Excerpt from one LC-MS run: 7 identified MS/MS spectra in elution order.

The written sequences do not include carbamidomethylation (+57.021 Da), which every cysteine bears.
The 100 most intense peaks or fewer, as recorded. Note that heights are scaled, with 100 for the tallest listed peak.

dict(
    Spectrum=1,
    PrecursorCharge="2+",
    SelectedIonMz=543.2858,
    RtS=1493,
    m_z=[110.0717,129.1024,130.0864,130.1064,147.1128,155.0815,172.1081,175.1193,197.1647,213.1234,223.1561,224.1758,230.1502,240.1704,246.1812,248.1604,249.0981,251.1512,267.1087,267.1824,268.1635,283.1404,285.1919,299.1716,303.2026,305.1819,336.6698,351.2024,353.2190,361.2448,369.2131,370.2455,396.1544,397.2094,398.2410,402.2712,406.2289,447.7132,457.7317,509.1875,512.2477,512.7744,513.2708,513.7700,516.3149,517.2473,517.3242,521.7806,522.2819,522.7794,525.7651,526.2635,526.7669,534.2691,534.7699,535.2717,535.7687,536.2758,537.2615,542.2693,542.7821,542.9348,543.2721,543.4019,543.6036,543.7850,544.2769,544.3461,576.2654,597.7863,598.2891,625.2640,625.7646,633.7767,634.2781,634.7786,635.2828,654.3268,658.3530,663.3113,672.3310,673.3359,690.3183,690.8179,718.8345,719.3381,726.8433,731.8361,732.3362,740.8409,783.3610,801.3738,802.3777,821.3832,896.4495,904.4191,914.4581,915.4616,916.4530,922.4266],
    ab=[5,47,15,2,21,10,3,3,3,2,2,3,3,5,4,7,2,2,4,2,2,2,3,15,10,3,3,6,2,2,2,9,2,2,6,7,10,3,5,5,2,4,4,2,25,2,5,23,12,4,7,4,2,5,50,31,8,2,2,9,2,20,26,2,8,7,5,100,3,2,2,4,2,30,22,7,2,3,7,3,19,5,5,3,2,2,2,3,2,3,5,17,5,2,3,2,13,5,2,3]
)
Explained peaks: 147.1128: y(1) +K | 248.1604: y(2) +T | 305.1819: y(3) +G | 406.2289: y(4) +T | 672.3310: y(6) +HE | 336.6698: y(6)++ | 801.3738: y(7) +E | 914.4581: y(8) +I | 457.7317: y(8)++ | 172.1081: b(1) +(+43.01)-K | 285.1919: b(2) +I | 129.1024: y(1)-H2O | 130.0864: y(1)-NH3 | 230.1502: y(2)-H2O | 654.3268: y(6)-H2O | 783.3610: y(7)-H2O | 896.4495: y(8)-H2O | 267.1824: b(2)-H2O | 268.1635: b(2)-NH3 | 397.2094: b(3)-NH3 | 663.3113: b(5)-NH3 | 821.3832: b(7)-NH3 | 922.4266: b(8)-NH3 | 534.7699: prec-NH3++ | 396.1544: internal EHE | 110.0717: Imm-H | 130.1064: y(1)-H2O 13C | 535.2717: prec-NH3++ 13C | 535.7687: prec-NH3++ 13C2 | 673.3359: y(6) 13C | 802.3777: y(7) 13C | 915.4616: y(8) 13C
Potential peptides: {"(+43.01)-KIEHETGTK": 0.99}
PTMs: carbamylation on the N-terminus | Molecular formula: C45H76N14O17 | Backbone bonds with an ion: 7 of 8

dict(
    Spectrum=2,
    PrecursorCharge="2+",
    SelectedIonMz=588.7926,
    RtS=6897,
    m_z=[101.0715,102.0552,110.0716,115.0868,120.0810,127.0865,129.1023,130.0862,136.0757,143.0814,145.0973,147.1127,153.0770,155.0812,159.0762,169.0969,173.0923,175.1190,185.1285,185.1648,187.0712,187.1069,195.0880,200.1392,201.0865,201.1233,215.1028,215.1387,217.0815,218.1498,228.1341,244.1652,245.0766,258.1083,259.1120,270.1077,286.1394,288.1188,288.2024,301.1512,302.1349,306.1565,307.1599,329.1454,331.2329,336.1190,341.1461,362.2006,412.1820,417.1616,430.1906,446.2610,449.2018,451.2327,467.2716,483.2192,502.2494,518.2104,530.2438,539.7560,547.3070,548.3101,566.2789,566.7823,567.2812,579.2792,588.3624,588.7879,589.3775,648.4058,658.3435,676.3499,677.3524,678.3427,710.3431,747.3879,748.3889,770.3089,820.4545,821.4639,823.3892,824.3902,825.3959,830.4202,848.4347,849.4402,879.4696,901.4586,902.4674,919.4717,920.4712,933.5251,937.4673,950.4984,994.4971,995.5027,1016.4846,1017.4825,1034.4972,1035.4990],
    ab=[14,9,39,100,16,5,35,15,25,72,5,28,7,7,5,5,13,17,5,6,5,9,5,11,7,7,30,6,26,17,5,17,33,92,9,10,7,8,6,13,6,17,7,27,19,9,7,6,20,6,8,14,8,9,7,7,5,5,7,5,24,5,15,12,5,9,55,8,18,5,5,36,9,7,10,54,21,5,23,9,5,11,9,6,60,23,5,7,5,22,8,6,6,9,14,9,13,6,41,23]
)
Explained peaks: 147.1127: y(1) +K | 218.1498: y(2) +A | 331.2329: y(3) +L | 446.2610: y(4) +D | 547.3070: y(5) +T | 676.3499: y(6) +E | 747.3879: y(7) +A | 848.4347: y(8) +T | 919.4717: y(9) +A | 1034.4972: y(10) +D | 143.0814: b(1) +(+43.01)-V | 258.1083: b(2) +D | 329.1454: b(3) +A | 430.1906: b(4) +T | 129.1023: y(1)-H2O | 130.0862: y(1)-NH3 | 200.1392: y(2)-H2O | 201.1233: y(2)-NH3 | 658.3435: y(6)-H2O | 830.4202: y(8)-H2O | 901.4586: y(9)-H2O | 451.2327: y(9)-H2O++ | 1016.4846: y(10)-H2O | 412.1820: b(4)-H2O | 483.2192: b(5)-H2O | 115.0868: a(1) | 301.1512: a(3) | 588.7879: prec++ | 145.0973: internal AT-CO | 155.0812: internal AT-H2O | 159.0762: internal DA-CO | 173.0923: internal AT | 185.1285: internal LA | 187.0712: internal DA | 201.0865: internal AE | 217.0815: internal TD | 270.1077: internal DAT-H2O | 288.1188: internal DAT | 302.1349: internal TAE | 417.1616: internal AETD | 102.0552: Imm-E | 259.1120: b(2) 13C | 548.3101: y(5) 13C | 677.3524: y(6) 13C | 748.3889: y(7) 13C | 849.4402: y(8) 13C | 902.4674: y(9)-H2O 13C | 920.4712: y(9) 13C | 1017.4825: y(10)-H2O 13C | 1035.4990: y(10) 13C
Potential peptides: {"(+43.01)-VDATAETDLAK": 0.99}
PTMs: carbamylation on the N-terminus | Molecular formula: C48H81N13O21 | Backbone bonds with an ion: 10 of 10

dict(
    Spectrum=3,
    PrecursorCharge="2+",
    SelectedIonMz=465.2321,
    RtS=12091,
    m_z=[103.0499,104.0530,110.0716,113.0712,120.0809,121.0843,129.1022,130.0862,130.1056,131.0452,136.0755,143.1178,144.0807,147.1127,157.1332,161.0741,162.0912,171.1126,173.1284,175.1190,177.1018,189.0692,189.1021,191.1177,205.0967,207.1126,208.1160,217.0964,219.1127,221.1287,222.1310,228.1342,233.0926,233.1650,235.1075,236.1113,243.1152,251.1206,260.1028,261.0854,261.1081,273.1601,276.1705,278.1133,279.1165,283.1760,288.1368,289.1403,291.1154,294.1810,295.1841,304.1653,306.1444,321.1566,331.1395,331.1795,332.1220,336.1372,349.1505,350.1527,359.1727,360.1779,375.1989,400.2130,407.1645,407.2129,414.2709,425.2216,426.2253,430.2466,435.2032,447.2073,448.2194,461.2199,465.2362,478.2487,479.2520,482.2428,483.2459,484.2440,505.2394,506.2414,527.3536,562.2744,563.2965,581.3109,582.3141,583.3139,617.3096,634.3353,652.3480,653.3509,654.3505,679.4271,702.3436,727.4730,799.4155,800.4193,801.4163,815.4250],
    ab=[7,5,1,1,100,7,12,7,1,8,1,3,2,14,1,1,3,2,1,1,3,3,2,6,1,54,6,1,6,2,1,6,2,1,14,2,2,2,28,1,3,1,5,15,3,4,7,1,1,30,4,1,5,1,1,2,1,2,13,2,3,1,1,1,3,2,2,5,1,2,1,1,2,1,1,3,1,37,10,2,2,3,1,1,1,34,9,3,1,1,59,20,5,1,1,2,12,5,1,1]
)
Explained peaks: 147.1127: y(1) +K | 294.1810: y(2) +F | 425.2216: y(3) +M | 482.2428: y(4) +G | 581.3109: y(5) +V | 652.3480: y(6) +A | 799.4155: y(7) +F | 400.2130: y(7)++ | 131.0452: b(1) +(+43.01)-S | 278.1133: b(2) +F | 349.1505: b(3) +A | 448.2194: b(4) +V | 505.2394: b(5) +G | 129.1022: y(1)-H2O | 130.0862: y(1)-NH3 | 276.1705: y(2)-H2O | 407.2129: y(3)-H2O | 260.1028: b(2)-H2O | 331.1395: b(3)-H2O | 103.0499: a(1) | 321.1566: a(3) | 143.1178: internal AV-CO | 161.0741: internal GM-CO | 171.1126: internal AV | 189.0692: internal GM | 191.1177: internal FA-CO | 219.1127: internal FA | 228.1342: internal AVG | 251.1206: internal MF-CO | 279.1165: internal MF | 288.1368: internal VGM | 336.1372: internal GMF | 359.1727: internal AVGM | 435.2032: internal VGMF | 120.0809: Imm-F | 121.0843: Imm-F 13C | 130.1056: y(1)-H2O 13C | 261.1081: b(2)-H2O 13C | 289.1403: internal VGM 13C | 295.1841: y(2) 13C | 350.1527: b(3) 13C | 360.1779: internal AVGM 13C | 426.2253: y(3) 13C | 483.2459: y(4) 13C | 582.3141: y(5) 13C | 583.3139: y(5) 13C2 | 653.3509: y(6) 13C | 654.3505: y(6) 13C2 | 800.4193: y(7) 13C | 801.4163: y(7) 13C2
Potential peptides: {"(+43.01)-SFAVGMFK": 0.99}
PTMs: carbamylation on the N-terminus | Molecular formula: C43H64N10O11S | Backbone bonds with an ion: 7 of 7

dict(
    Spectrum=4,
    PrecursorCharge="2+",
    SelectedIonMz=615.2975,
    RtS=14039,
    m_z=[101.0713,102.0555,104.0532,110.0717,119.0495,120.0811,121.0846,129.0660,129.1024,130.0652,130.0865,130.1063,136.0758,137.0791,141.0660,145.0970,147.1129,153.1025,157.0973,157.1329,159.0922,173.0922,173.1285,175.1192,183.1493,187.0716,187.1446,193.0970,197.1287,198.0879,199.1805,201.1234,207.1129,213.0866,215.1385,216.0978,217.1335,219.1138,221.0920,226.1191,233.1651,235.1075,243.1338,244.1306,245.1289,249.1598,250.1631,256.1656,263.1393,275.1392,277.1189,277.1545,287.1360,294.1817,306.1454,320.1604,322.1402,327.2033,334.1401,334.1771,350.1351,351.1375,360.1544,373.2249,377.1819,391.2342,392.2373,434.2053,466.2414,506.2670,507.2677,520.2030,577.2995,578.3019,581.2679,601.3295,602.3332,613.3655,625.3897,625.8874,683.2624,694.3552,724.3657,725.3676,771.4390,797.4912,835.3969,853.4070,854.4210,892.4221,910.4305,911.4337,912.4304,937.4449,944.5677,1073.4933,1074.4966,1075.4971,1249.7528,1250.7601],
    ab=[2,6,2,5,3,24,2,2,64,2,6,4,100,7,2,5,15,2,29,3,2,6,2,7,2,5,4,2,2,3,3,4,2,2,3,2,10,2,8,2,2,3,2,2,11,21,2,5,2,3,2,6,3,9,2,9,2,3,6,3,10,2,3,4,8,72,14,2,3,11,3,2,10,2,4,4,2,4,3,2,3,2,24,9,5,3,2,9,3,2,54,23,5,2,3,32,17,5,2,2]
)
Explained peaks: 147.1129: y(1) +K | 294.1817: y(2) +F | 391.2342: y(3) +P | 577.2995: y(5) +AD | 724.3657: y(6) +F | 853.4070: y(7) +E | 910.4305: y(8) +G | 1073.4933: y(9) +Y | 157.0973: b(1) +(+43.01)-L | 320.1604: b(2) +Y | 377.1819: b(3) +G | 130.0865: y(1)-NH3 | 277.1545: y(2)-NH3 | 373.2249: y(3)-H2O | 835.3969: y(7)-H2O | 892.4221: y(8)-H2O | 129.1024: a(1) | 187.0716: internal GE | 193.0970: internal YG-CO | 213.0866: internal DP | 217.1335: internal PF-CO | 219.1138: internal FA | 221.0920: internal YG | 245.1289: internal PF | 277.1189: internal EF | 334.1401: internal GEF | 350.1351: internal YGE | 360.1544: internal DPF | 102.0555: Imm-E | 120.0811: Imm-F | 136.0758: Imm-Y | 121.0846: Imm-F 13C | 130.1063: a(1) 13C | 137.0791: Imm-Y 13C | 351.1375: internal YGE 13C | 392.2373: y(3) 13C | 578.3019: y(5) 13C | 725.3676: y(6) 13C | 911.4337: y(8) 13C | 912.4304: y(8) 13C2 | 1074.4966: y(9) 13C | 1075.4971: y(9) 13C2
Potential peptides: {"(+43.01)-LYGEFADPFK": 0.99}
PTMs: carbamylation on the N-terminus | Molecular formula: C59H80N12O17 | Backbone bonds with an ion: 8 of 9

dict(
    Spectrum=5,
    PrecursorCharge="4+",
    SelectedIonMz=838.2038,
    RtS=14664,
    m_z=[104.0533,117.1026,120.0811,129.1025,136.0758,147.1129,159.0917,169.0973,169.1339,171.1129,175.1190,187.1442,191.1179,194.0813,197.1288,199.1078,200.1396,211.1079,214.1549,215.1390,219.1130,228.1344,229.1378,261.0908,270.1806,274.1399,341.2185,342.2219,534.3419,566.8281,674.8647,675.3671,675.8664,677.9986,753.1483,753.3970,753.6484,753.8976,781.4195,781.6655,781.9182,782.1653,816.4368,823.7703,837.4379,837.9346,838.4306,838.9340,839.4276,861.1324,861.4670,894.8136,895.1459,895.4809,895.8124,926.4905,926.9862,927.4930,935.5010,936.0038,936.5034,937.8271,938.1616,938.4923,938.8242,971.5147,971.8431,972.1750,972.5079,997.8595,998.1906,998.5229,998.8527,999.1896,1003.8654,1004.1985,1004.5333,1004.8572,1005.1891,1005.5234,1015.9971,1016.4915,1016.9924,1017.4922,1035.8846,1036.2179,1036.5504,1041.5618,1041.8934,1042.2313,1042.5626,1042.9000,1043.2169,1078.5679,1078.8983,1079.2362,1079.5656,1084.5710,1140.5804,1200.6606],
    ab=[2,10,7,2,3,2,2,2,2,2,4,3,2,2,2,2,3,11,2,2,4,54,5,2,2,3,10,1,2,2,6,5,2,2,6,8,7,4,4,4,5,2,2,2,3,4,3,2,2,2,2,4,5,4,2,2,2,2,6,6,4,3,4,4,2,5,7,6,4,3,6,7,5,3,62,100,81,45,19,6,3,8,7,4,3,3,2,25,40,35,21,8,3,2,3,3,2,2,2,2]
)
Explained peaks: 175.1190: y(1) +R | 534.3419: y(4) +VFI | 566.8281: y(9)++ | 674.8647: y(11)++ +SE | 935.5010: y(15)++ | 861.1324: y(21)+++ | 894.8136: y(22)+++ +T | 937.8271: y(23)+++ +E | 971.5147: y(24)+++ +T | 1003.8654: y(25)+++ +P | 753.1483: y(25)++++ | 1041.5618: y(26)+++ +L | 781.4195: y(26)++++ | 228.1344: b(2) +VQ | 341.2185: b(3) +L | 926.4905: y(15)-H2O++ | 211.1079: b(2)-NH3 | 200.1396: a(2) | 171.1129: internal PT-CO | 187.1442: internal TL-CO | 197.1288: internal TL-H2O | 199.1078: internal PT | 215.1390: internal TL | 120.0811: Imm-F | 229.1378: b(2) 13C | 342.2219: b(3) 13C | 675.3671: y(11)++ 13C | 675.8664: y(11)++ 13C2 | 753.3970: y(25)++++ 13C | 753.6484: y(25)++++ 13C2 | 753.8976: y(25)++++ 13C3 | 781.6655: y(26)++++ 13C | 781.9182: y(26)++++ 13C2 | 782.1653: y(26)++++ 13C3 | 861.4670: y(21)+++ 13C | 895.1459: y(22)+++ 13C | 895.4809: y(22)+++ 13C2 | 895.8124: y(22)+++ 13C3 | 926.9862: y(15)-H2O++ 13C | 927.4930: y(15)-H2O++ 13C2 | 936.0038: y(15)++ 13C | 936.5034: y(15)++ 13C2 | 938.1616: y(23)+++ 13C | 938.4923: y(23)+++ 13C2 | 938.8242: y(23)+++ 13C3 | 971.8431: y(24)+++ 13C | 972.1750: y(24)+++ 13C2 | 972.5079: y(24)+++ 13C3 | 1004.1985: y(25)+++ 13C | 1004.5333: y(25)+++ 13C2 | 1041.8934: y(26)+++ 13C | 1042.2313: y(26)+++ 13C2 | 1042.5626: y(26)+++ 13C3
Potential peptides: {"VQLPTETLQELLDLHRDSEREAIEVFIR": 0.90}
PTMs: none | Molecular formula: C147H241N41O48 | Backbone bonds with an ion: 11 of 27

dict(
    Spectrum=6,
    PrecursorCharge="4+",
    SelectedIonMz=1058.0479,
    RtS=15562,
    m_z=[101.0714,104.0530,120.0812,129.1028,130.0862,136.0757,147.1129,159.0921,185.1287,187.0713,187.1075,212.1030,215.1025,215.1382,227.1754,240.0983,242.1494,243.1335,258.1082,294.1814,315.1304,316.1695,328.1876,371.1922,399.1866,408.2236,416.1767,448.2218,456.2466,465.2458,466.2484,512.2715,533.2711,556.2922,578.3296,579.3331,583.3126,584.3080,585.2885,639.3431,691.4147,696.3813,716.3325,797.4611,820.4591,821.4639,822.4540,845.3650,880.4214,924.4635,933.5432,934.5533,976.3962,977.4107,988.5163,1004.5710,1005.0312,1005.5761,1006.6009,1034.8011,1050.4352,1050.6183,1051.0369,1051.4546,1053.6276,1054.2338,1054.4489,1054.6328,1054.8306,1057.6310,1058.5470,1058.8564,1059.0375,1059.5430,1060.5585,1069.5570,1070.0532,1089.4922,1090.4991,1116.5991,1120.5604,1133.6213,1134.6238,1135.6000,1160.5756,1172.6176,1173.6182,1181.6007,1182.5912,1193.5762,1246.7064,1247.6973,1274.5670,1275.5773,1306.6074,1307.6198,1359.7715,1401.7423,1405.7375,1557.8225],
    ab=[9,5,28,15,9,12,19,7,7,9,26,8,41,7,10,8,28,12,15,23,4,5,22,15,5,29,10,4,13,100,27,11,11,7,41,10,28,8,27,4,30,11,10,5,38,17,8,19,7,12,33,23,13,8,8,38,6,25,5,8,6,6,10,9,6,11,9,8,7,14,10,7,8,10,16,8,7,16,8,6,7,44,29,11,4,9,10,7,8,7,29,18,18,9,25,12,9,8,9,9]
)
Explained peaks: 147.1129: y(1) +K | 294.1814: y(2) +F | 408.2236: y(3) +N | 465.2458: y(4) +G | 578.3296: y(5) +L | 691.4147: y(6) +L | 820.4591: y(7) +E | 933.5432: y(8) +L | 1004.5710: y(9) +A | 1133.6213: y(10) +E | 1246.7064: y(11) +L | 1359.7715: y(12) +L | 215.1025: b(2) +DV | 328.1876: b(3) +L | 456.2466: b(4) +Q | 585.2885: b(5) +E | 716.3325: b(6) +M | 845.3650: b(7) +E | 1089.4922: b(9) +ML | 1274.5670: b(11) +NA | 129.1028: y(1)-H2O | 130.0862: y(1)-NH3 | 448.2218: y(4)-NH3 | 1116.5991: y(10)-NH3 | 187.1075: a(2) | 185.1287: internal IA | 187.0713: internal GE | 212.1030: internal PN | 215.1382: internal TI | 227.1754: internal LL | 240.0983: internal QE-H2O | 242.1494: internal LQ | 243.1335: internal LE | 258.1082: internal QE | 315.1304: internal GEQ | 371.1922: internal LQE | 416.1767: internal TGEQ | 101.0714: Imm-Q | 104.0530: Imm-M | 120.0812: Imm-F | 466.2484: y(4) 13C | 579.3331: y(5) 13C | 821.4639: y(7) 13C | 934.5533: y(8) 13C | 1005.5761: y(9) 13C | 1090.4991: b(9) 13C | 1134.6238: y(10) 13C | 1275.5773: b(11) 13C
Potential peptides: {"DVLQEMEMLNAFSTTIHVPNIATGEQLLEALELLGNFK": 0.99}
PTMs: none | Molecular formula: C188H302N46O60S2 | Backbone bonds with an ion: 20 of 37

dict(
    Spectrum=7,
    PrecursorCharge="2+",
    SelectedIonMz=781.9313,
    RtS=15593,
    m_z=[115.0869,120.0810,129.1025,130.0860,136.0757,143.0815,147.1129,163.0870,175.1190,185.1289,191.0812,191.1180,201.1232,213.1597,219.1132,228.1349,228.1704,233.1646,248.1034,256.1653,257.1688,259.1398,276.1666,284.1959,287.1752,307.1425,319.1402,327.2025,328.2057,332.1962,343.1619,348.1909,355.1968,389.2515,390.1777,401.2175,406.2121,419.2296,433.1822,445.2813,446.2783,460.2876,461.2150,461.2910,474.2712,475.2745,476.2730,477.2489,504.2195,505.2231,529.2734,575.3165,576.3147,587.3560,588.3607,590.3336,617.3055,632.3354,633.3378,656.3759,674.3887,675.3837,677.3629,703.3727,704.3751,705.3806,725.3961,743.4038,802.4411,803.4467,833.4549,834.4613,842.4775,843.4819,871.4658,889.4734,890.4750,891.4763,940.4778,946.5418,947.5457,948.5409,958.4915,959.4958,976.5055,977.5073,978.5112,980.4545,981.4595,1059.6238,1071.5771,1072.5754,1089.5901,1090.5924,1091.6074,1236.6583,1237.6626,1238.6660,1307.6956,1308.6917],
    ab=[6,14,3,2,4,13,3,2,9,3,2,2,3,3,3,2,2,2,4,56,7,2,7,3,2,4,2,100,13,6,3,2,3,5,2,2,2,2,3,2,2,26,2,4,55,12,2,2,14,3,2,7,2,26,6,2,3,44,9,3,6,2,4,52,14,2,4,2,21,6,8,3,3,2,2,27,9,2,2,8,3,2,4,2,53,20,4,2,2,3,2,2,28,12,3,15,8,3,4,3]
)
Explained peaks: 175.1190: y(1) +R | 276.1666: y(2) +T | 389.2515: y(3) +L | 460.2876: y(4) +A | 575.3165: y(5) +D | 632.3354: y(6) +G | 703.3727: y(7) +A | 802.4411: y(8) +V | 889.4734: y(9) +S | 976.5055: y(10) +S | 1089.5901: y(11) +L | 1236.6583: y(12) +F | 1307.6956: y(13) +A | 143.0815: b(1) +(+43.01)-V | 256.1653: b(2) +L | 327.2025: b(3) +A | 474.2712: b(4) +F | 587.3560: b(5) +L | 674.3887: b(6) +S | 259.1398: y(2)-NH3 | 871.4658: y(9)-H2O | 958.4915: y(10)-H2O | 1071.5771: y(11)-H2O | 656.3759: b(6)-H2O | 743.4038: b(7)-H2O | 842.4775: b(8)-H2O | 115.0869: a(1) | 228.1704: a(2) | 446.2783: a(4) | 185.1289: internal LA | 191.1180: internal AF-CO | 201.1232: internal LS | 219.1132: internal AF | 228.1349: internal VAG | 332.1962: internal LAF | 343.1619: internal VAGD | 348.1909: internal FLS | 419.2296: internal AFLS | 445.2813: internal LAFL | 120.0810: Imm-F | 257.1688: b(2) 13C | 328.2057: b(3) 13C | 461.2910: y(4) 13C | 475.2745: b(4) 13C | 576.3147: y(5) 13C | 588.3607: b(5) 13C | 633.3378: y(6) 13C | 704.3751: y(7) 13C | 705.3806: y(7) 13C2 | 803.4467: y(8) 13C | 843.4819: b(8)-H2O 13C | 890.4750: y(9) 13C | 891.4763: y(9) 13C2 | 959.4958: y(10)-H2O 13C | 977.5073: y(10) 13C | 978.5112: y(10) 13C2 | 1072.5754: y(11)-H2O 13C | 1090.5924: y(11) 13C | 1237.6626: y(12) 13C | 1238.6660: y(12) 13C2 | 1308.6917: y(13) 13C
Potential peptides: {"(+43.01)-VLAFLSSVAGDALTR": 0.99}
PTMs: carbamylation on the N-terminus | Molecular formula: C69H115N19O22 | Backbone bonds with an ion: 14 of 14

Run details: The material is from Homo sapiens. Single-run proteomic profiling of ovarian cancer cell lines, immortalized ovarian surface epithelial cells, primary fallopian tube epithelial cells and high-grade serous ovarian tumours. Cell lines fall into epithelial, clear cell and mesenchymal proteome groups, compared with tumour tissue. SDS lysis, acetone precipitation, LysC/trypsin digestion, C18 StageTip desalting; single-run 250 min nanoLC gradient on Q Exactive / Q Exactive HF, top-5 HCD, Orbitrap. Sample conditions: material: cell line; strain: KURAMOCHI. The proteins underwent trypsin digestion. Precursors were fragmented using HCD.